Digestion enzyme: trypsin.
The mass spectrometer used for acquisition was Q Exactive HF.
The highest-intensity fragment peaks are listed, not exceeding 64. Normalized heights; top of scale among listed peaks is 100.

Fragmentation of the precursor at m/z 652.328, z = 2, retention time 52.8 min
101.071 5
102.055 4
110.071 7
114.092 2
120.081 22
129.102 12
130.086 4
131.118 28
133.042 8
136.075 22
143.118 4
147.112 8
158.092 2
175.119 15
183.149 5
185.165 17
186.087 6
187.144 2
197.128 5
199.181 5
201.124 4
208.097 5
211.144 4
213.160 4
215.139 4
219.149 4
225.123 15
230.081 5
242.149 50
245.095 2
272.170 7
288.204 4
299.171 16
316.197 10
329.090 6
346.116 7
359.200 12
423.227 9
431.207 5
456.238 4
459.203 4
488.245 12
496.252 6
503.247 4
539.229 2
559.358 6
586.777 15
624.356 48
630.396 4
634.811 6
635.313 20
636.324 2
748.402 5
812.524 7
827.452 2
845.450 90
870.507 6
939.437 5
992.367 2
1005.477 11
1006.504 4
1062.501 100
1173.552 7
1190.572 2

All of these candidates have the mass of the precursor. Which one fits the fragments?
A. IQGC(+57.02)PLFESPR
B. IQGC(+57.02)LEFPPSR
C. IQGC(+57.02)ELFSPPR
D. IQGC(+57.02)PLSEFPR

A, sequence IQGC(+57.02)PLFESPR. Matched b and y ions per candidate: 15 for A, 11 for B, 11 for C and 13 for D.

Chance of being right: 99%
Fragment annotation: 101.071 immonium Q, 102.055 immonium E, 120.081 immonium F, 133.042 immonium C(cam), 158.092 y(1)-NH3, 175.119 y(1), 183.149 PL-CO internal, 186.087 QG internal, 211.144 PL internal, 225.123 b(2)-NH3, 242.149 b(2), 272.170 y(2), 299.171 b(3), 346.116 QGC(+57.02) internal, 359.200 y(3), 423.227 y(7)^2+, 431.207 a(4), 459.203 b(4), 488.245 y(4), 503.247 y(8)^2+, 539.229 b(5)-NH3, 586.777 y(10)-H2O^2+, 635.313 y(5), 748.402 y(6), 827.452 y(7)-H2O, 845.450 y(7), 1005.477 y(8), 1062.501 y(9), 1173.552 y(10)-NH3, 1190.572 y(10)